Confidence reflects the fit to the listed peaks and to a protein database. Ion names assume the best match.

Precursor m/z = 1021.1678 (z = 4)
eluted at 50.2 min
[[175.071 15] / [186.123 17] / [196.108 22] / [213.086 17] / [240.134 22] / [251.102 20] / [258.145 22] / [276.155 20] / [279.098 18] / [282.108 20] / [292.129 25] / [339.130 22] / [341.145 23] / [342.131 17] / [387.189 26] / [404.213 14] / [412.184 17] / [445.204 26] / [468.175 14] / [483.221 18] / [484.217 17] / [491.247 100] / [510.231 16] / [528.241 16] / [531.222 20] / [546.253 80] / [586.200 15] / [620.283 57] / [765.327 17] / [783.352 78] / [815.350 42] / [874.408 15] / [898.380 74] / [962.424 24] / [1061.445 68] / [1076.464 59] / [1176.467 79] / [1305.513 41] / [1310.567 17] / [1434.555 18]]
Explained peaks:
m/z 276.155: y2
m/z 404.213: y3
m/z 491.247: y4
m/z 620.283: y5
m/z 783.352: y6
m/z 898.380: y7
m/z 1061.445: y8
m/z 531.222: y8^2+
m/z 1176.467: y9
m/z 1305.513: y10
m/z 1434.555: y11
m/z 445.204: b5
m/z 546.253: b6
m/z 815.350: b9
m/z 962.424: b10
m/z 1076.464: b11
m/z 1310.567: b13
m/z 258.145: y2-18
m/z 387.189: y3-17
m/z 528.241: b6-18
m/z 175.071: a2
m/z 186.123: internal GK
m/z 213.086: internal PD
m/z 251.102: internal DY-28
m/z 279.098: internal DY
m/z 292.129: internal YQ
m/z 341.145: internal PEN
m/z 342.131: internal PDE
m/z 412.184: internal PENA
m/z 483.221: internal PENAA
m/z 586.200: internal PDEED
Peptide candidates:
1. DSGGKTPGDFNYAYQKPENAAGS[Phospho]PDEEDYDYESQEK: fairly high
Mods: phosphorylation on S23
Molecular formula: C171H242N43O72P
Error: +2.1 ppm
Matched intensity: 87%
Cleavages seen: 16 of 35
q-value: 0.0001
Protein's organism: Mus musculus
Precursor neutral mass: 4080.642 Da
Residues the ladder does not order: D1-K5, P7-D9, Y12-A13, Y14-D25, E35-K36

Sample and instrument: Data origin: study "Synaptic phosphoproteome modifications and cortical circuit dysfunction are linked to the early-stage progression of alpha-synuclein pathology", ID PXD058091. The sample was prepared from Mus musculus. Enzyme used for proteolysis: trypsin. Acquisition: HCD on Orbitrap Fusion Lumos.